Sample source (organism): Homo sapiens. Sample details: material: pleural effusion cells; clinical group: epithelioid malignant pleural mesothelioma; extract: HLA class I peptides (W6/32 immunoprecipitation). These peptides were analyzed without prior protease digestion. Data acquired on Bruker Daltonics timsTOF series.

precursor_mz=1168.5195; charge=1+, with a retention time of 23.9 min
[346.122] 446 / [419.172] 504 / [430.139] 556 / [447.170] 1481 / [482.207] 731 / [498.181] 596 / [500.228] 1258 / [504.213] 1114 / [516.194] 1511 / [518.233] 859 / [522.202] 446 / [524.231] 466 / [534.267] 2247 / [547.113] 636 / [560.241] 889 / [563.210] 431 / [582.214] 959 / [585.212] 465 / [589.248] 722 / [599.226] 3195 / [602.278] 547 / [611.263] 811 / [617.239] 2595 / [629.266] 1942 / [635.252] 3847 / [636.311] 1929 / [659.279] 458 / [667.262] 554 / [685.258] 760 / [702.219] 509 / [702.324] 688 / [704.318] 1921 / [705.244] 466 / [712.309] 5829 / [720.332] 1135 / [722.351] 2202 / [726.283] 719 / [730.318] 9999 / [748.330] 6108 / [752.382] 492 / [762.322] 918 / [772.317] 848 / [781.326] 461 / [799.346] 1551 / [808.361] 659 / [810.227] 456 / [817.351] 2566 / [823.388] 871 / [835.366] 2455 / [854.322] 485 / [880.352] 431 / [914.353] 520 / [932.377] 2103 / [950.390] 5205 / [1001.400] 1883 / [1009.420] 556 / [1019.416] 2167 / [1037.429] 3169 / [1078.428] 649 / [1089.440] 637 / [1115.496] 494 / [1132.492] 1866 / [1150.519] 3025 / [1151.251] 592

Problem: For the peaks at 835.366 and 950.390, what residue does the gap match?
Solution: Here the gap is 115.024, a match for aspartate (D) with its residue mass of 115.027.

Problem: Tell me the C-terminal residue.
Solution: L/I, leucine or isoleucine.

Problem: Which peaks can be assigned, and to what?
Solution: y_5 = 534.267 | y_7 +ST = 722.351 | y_8 +T = 823.388 | b_3 +TED = 346.122 | b_4 +T = 447.170 | b_6 +ST = 635.252 | b_7 +L = 748.330 | b_8 +S = 835.366 | b_9 +D = 950.390 | b_10 +S = 1037.429 | b_5-H2O = 516.194 | b_6-H2O = 617.239 | b_7-H2O = 730.318 | b_8-H2O = 817.351 | b_9-H2O = 932.377 | b_10-H2O = 1019.416 | a_4 = 419.172 | a_7 = 720.332 | a_10 = 1009.420 | parent-H2O = 1150.519

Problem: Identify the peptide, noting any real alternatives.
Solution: TEDTSTLSDSL
Posterior probability: 99%
Lower-ranked matches: none

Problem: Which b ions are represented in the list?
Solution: b3, b4, b6, b7, b8, b9 and b10.

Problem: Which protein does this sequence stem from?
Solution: Antigen peptide transporter 1 (TAP1, Q03518), residues 289 to 299.

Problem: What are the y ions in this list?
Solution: y5, y7 and y8.